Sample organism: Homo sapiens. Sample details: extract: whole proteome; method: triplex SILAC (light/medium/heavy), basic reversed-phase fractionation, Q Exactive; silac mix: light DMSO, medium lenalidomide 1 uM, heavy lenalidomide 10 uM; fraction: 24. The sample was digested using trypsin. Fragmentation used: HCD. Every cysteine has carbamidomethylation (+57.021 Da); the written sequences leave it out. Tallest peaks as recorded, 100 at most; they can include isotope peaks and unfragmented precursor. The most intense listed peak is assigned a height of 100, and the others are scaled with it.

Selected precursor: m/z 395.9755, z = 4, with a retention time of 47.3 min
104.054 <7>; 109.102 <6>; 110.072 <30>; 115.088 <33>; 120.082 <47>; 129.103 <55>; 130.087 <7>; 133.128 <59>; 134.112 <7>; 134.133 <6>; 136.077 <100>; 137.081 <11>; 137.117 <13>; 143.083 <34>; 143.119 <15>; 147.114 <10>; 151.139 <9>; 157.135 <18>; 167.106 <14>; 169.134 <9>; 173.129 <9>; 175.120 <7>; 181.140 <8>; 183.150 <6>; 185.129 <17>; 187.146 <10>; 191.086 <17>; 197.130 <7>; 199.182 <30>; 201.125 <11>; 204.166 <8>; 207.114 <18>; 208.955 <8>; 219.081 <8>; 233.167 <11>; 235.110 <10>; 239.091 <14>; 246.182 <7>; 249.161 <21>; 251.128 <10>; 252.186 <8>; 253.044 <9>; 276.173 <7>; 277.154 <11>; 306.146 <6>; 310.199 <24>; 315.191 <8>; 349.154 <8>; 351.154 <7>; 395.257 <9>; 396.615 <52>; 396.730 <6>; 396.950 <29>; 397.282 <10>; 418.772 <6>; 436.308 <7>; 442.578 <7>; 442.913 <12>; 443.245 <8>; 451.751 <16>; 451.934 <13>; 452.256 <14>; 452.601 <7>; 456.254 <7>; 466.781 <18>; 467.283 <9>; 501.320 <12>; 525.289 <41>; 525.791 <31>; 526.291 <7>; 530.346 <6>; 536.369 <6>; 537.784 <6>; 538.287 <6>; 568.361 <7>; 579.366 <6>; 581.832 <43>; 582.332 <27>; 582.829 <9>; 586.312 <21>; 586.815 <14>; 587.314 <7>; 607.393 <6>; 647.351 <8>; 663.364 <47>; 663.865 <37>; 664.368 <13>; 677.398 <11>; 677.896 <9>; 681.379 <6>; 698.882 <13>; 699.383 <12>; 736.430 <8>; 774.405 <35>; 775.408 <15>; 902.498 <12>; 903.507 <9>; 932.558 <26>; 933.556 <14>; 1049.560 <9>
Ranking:
1. IAAYLFKGNNRWK | 99%
Theoretical neutral mass: 1579.8623 Da
Intensity explained: 46%
Cleavages seen: 7 of 12
Source protein: Clathrin heavy chain 1 (CLTC, Q00610)
Organism: Homo sapiens
Neutral mass: 1579.873 Da
Marked peaks: 147.11 [y1]; 774.41 [y6]; 902.50 [y7]; 451.75 [y7²⁺]; 1049.56 [y8]; 525.29 [y8²⁺]; 581.83 [y9²⁺]; 663.36 [y10²⁺]; 442.58 [y10³⁺]; 698.88 [y11²⁺]; 185.13 [b2]; 129.10 [y1-H2O]; 130.09 [y1-NH3]; 586.31 [y4-NH3]; 537.78 [b10-H2O²⁺]; 157.14 [a2]; 306.15 [internal-AAY]; 120.08 [imm(F)]; 136.08 [imm(Y)]; 137.08 [imm(Y) 13C]; 442.91 [y10³⁺ 13C]; 443.25 [y10³⁺ 13C2]; 452.26 [y7²⁺ 13C]; 525.79 [y8²⁺ 13C]; 526.29 [y8²⁺ 13C2]; 538.29 [b10-H2O²⁺ 13C]; 582.33 [y9²⁺ 13C]; 582.83 [y9²⁺ 13C2]; 587.31 [y4-NH3 13C]; 663.87 [y10²⁺ 13C]; 664.37 [y10²⁺ 13C2]; 699.38 [y11²⁺ 13C]; 775.41 [y6 13C]; 903.51 [y7 13C]